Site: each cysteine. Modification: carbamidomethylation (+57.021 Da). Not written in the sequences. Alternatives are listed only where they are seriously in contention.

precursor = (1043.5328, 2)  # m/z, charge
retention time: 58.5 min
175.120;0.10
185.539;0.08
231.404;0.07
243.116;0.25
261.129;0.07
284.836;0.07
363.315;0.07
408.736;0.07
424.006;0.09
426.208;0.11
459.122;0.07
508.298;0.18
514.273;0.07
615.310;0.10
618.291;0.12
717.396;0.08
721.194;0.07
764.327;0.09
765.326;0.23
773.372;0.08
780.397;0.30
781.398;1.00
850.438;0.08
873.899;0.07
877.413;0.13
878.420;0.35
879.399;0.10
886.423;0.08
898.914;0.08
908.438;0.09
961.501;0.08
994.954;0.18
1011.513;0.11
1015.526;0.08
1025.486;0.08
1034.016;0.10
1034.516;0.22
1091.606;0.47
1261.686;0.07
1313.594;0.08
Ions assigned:
175.120 y1
508.298 y4
1091.606 y9
1261.686 y11
1034.516 parent-H2O(2+)
Interpretation: QLCEFFGIPMEILPHVR - 90%
Mods: only the fixed ones; Mass error: -1.4 ppm; Share of listed intensity explained: 18%; Bonds covered: 4 of 16; Residues whose order the peaks leave open: Q1-F6, G7-I8, P9-L13, P14-V16

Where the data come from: Experimental condition: run type: standard. Fragmentation | HCD. Sample: chemically synthesised peptides.